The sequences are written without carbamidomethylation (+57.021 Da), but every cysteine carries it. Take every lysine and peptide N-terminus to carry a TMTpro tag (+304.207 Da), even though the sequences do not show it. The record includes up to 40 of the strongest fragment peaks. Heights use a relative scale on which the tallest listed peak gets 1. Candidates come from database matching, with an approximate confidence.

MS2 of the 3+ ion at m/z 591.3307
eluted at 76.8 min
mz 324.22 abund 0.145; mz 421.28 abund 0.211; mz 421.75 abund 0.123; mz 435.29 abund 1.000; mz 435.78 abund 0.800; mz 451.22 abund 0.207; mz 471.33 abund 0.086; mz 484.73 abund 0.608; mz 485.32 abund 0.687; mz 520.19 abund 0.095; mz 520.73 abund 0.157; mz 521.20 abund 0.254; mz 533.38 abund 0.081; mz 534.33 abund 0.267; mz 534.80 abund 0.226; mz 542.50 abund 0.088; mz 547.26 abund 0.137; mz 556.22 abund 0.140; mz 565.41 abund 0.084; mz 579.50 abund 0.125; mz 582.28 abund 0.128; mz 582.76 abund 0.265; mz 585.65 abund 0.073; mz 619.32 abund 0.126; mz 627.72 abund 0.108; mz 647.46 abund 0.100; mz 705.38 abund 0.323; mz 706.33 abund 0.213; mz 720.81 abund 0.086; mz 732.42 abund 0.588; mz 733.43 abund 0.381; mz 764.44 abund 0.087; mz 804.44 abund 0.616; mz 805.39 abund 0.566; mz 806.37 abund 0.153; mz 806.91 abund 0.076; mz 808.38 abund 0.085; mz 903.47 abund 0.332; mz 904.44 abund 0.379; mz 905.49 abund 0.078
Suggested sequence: SGLGLHVVDAWTGR
Estimated probability: 99%
Error: +0.1 ppm
Share of listed intensity explained: 41%
Backbone bonds with an ion: 5 of 13
Organism: Streptomyces formicae
Neutral mass: 1770.970 Da
Order not shown by the fragments: S1-G4, D9-R14
Matched peaks:
mz 324.22 abund 0.145 ?; mz 421.28 abund 0.211 a2; mz 421.75 abund 0.123 ?; mz 435.29 abund 1.000 b6++; mz 435.78 abund 0.800 ?; mz 451.22 abund 0.207 ?; mz 471.33 abund 0.086 ?; mz 484.73 abund 0.608 b7++; mz 485.32 abund 0.687 ?; mz 520.19 abund 0.095 ?; mz 520.73 abund 0.157 y9++; mz 521.20 abund 0.254 ?; mz 533.38 abund 0.081 ?; mz 534.33 abund 0.267 ?; mz 534.80 abund 0.226 b8++; mz 542.50 abund 0.088 ?; mz 547.26 abund 0.137 ?; mz 556.22 abund 0.140 ?; mz 565.41 abund 0.084 ?; mz 579.50 abund 0.125 ?; mz 582.28 abund 0.128 ?; mz 582.76 abund 0.265 ?; mz 585.65 abund 0.073 precursor-H2O+++; mz 619.32 abund 0.126 b4; mz 627.72 abund 0.108 ?; mz 647.46 abund 0.100 ?; mz 705.38 abund 0.323 y6; mz 706.33 abund 0.213 ?; mz 720.81 abund 0.086 ?; mz 732.42 abund 0.588 b5; mz 733.43 abund 0.381 ?; mz 764.44 abund 0.087 ?; mz 804.44 abund 0.616 y7; mz 805.39 abund 0.566 ?; mz 806.37 abund 0.153 ?; mz 806.91 abund 0.076 ?; mz 808.38 abund 0.085 ?; mz 903.47 abund 0.332 y8; mz 904.44 abund 0.379 ?; mz 905.49 abund 0.078 ?

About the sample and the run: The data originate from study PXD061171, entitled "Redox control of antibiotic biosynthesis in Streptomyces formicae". The sample analysed here came from Streptomyces formicae. Sample conditions: material: whole-cell biomass; medium: SFM agar; time: 5 days growth. Digestion: trypsin. MS2 spectra: CID, acquired on Orbitrap Eclipse. The fragment scans are low resolution (about ±0.5 m/z).